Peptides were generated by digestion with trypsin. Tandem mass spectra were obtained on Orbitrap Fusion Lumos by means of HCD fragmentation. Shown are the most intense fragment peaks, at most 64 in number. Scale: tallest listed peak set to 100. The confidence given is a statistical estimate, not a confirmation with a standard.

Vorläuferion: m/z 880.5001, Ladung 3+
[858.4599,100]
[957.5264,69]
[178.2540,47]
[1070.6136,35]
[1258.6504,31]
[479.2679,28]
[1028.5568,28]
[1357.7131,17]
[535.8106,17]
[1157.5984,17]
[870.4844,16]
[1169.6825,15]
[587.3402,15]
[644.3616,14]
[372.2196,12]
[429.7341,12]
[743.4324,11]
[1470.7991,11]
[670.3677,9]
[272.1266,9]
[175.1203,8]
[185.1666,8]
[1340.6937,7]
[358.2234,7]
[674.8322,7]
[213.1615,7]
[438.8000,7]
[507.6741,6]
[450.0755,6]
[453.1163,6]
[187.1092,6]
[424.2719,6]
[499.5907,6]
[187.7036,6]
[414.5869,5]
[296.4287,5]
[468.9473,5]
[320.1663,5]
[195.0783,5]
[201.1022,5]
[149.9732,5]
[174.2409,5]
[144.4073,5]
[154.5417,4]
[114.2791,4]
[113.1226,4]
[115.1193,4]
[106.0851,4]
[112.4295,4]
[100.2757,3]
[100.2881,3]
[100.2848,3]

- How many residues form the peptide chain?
  24 amino acid residues.

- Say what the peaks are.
  b7 at 858.4599; b8 at 957.5264; b9 at 1070.6136; y12 at 1258.6504; y9++ at 479.2679; y10 at 1028.5568; y13 at 1357.7131; y11 at 1157.5984; y8 at 870.4844; b10 at 1169.6825; b4 at 587.3402; b5 at 644.3616; b6 at 743.4324; y14 at 1470.7991; y6 at 670.3677; int. GVD at 272.1266; y1 at 175.1203; int. VL-CO at 185.1666; y13-NH3 at 1340.6937; int. VL at 213.1615; int. VS at 187.1092

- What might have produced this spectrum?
  [TMT6plex]-GTAQGVDVLVIVTEASTVSAHTVR (prob. 99%)

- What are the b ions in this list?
  b4, b5, b6, b7, b8, b9 and b10.

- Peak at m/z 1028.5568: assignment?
  Assignment for m/z 1028.5568: y10, i.e. the last 10 residues (ASTVSAHTVR), charge 1+.

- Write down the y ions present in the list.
  y1, y6, y8, y9, y10, y11, y12, y13 and y14.

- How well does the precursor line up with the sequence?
  The m/z calculates to 880.4904, so the error is +11.0 ppm.